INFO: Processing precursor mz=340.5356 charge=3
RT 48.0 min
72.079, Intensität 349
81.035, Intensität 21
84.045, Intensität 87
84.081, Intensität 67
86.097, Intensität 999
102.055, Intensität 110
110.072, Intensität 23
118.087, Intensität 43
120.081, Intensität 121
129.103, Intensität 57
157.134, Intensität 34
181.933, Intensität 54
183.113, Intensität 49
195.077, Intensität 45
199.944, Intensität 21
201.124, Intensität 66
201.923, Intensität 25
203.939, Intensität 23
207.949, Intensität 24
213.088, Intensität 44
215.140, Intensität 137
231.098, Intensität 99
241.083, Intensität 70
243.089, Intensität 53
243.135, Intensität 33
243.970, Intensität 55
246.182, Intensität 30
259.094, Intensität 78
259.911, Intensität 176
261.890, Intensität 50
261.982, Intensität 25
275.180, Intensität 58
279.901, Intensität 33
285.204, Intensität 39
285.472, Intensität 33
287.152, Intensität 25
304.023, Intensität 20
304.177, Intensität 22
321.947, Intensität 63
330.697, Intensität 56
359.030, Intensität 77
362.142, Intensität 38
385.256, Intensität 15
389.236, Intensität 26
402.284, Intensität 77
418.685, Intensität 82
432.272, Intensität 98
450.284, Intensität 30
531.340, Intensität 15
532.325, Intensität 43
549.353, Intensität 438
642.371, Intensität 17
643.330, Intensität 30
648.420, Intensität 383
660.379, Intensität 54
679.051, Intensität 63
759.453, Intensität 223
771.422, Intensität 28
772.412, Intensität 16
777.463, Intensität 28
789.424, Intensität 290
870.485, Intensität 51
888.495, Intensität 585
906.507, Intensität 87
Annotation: 72.08 V immonium, 84.05 E-H2O immonium, 84.08 K-NH3 immonium, 86.10 L/I immonium, 102.06 E immonium, 118.09 y1, 120.08 F immonium, 215.14 a2, 231.10 EE-CO internal, 241.08 EE-H2O internal, 243.14 b2, 246.18 y2, 259.09 EE internal, 275.18 y4 2+, 285.20 RK internal, 304.18 FR internal, 385.26 y3-NH3, 389.24 y6 2+, 402.28 y3, 432.27 FRK internal, 531.34 y4-H2O, 532.33 y4-NH3, 549.35 y4, 648.42 y5, 759.45 y6-H2O, 777.46 y6, 888.50 y7-H2O, 906.51 y7
Peptide: LEEVFRKV (high)
PTMs: none
Elemental formula: C47H78N12O13
Monoisotopic mass: 1018.5811 Da
Error: +3.8 ppm
Organism: Homo sapiens
Order taken from the database: none

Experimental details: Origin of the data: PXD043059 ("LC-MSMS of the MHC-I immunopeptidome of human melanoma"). Taxonomy: Homo sapiens. Sample conditions: extract: MHC class I immunoprecipitated peptides. Take into account that no protease digestion was applied to these peptides. Tandem mass spectra were obtained on orbitrap.